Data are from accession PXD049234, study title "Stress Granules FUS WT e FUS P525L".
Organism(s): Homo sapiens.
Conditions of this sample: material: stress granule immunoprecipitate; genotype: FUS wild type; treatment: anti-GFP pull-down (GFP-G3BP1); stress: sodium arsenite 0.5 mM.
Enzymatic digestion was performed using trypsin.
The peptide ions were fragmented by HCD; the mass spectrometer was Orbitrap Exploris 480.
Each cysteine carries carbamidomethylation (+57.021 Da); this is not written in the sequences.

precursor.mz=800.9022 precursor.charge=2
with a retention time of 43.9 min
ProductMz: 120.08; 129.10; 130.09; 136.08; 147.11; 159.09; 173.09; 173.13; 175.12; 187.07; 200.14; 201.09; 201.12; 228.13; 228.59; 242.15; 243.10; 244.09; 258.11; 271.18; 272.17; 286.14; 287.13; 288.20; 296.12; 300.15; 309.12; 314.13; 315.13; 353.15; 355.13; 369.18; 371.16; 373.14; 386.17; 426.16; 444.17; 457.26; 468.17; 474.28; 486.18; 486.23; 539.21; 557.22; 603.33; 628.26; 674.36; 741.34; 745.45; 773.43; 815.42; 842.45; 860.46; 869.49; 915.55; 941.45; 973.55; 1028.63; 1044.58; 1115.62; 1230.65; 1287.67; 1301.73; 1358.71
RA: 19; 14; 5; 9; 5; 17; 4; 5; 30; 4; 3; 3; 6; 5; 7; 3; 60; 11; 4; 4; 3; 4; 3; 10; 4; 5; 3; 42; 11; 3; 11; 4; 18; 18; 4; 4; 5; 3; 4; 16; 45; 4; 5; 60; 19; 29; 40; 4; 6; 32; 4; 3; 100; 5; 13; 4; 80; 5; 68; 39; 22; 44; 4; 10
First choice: [+42.0106]-AEAGDAALSVAEWLR
Confidence: 0.99
Modifications: acetylation on the N-terminus | Elemental formula: C70H109N19O24 | Mass error: +0.4 ppm | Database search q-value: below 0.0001 | From protein: Arf-GAP with Rho-GAP domain, ANK repeat and PH domain-containing protein 1 (ARAP1, Q96P48) | Species: Homo sapiens | Observed mass: 1599.790 Da
What each peak is:
159.09: imm. W
173.09: int. EA-CO
173.13: int. LS-CO
175.12: y1
187.07: int. DA
201.09: int. EA
201.12: int. LS
243.10: b2
244.09: int. AGD
258.11: int. EAG
271.18: y2-NH3
286.14: a3
288.20: y2
296.12: b3-H2O
300.15: int. VAE
314.13: b3
315.13: int. AGDA
353.15: b4-H2O
371.16: b4
373.14: int. EAGD
457.26: y3-NH3
468.17: b5-H2O
474.28: y3
486.18: b5
539.21: b6-H2O
557.22: b6
603.33: y4
628.26: b7
674.36: y5
741.34: b8
773.43: y6
842.45: y7-H2O
860.46: y7
973.55: y8
1044.58: y9
1115.62: y10
1230.65: y11
1287.67: y12
1358.71: y13